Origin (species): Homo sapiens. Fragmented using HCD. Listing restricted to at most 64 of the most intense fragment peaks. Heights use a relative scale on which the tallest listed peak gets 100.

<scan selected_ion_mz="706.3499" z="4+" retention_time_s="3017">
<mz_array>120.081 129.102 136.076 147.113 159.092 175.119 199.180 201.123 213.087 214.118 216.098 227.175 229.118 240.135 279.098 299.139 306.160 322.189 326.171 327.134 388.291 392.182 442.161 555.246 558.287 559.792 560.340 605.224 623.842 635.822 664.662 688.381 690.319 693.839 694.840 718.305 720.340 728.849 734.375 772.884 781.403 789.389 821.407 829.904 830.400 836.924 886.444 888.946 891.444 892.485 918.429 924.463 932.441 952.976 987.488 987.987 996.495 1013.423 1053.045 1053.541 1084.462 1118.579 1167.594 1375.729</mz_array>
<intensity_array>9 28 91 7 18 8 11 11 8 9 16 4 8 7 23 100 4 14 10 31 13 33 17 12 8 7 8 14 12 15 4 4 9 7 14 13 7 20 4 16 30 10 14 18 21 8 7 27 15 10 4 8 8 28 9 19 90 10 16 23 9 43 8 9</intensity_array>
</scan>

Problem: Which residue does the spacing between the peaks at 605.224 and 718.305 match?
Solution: The observed gap, 113.081, agrees with the residue mass of leucine or isoleucine (L/I), 113.084.

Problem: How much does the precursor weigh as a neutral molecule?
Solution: 2821.370 Da, found by subtracting 1.00728 from the m/z and multiplying the difference by 4.

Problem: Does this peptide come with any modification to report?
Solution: No, nothing to report.

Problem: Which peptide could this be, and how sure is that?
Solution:
* YYYDLISGASQWEKPEGFQGDLKK [high]

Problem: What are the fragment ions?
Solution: 299.139 = a2; 136.076 = Y immonium; 996.495 = y18++; 1118.579 = y10; 392.182 = int YDL; 327.134 = b2; 781.403 = y13++; 129.102 = y1-H2O; 952.976 = y17++; 888.946 = y15++; 279.098 = int YD; 1053.541 = y19++ M+1; 987.987 = y18-NH3++; 159.092 = W immonium; 442.161 = int YYD; 772.884 = y13-NH3++; 216.098 = int SQ; 1053.045 = y19++; 605.224 = b4; 388.291 = y3; 718.305 = b5; 623.842 = y11++; 555.246 = int YYDL; 201.123 = int IS; 199.180 = int LI-CO; 892.485 = y8; 1375.729 = y12; 987.488 = y18-H2O++; 120.081 = F immonium; 560.340 = y5; 229.118 = int DL; 924.463 = y16++; 836.924 = y14-NH3++; 559.792 = y10++; 147.113 = y1; 918.429 = b7; 227.175 = int LI; 664.662 = y18+++

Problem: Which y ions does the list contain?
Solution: y1, y3, y5, y8, y10, y11, y12, y13, y15, y16, y17, y18 and y19.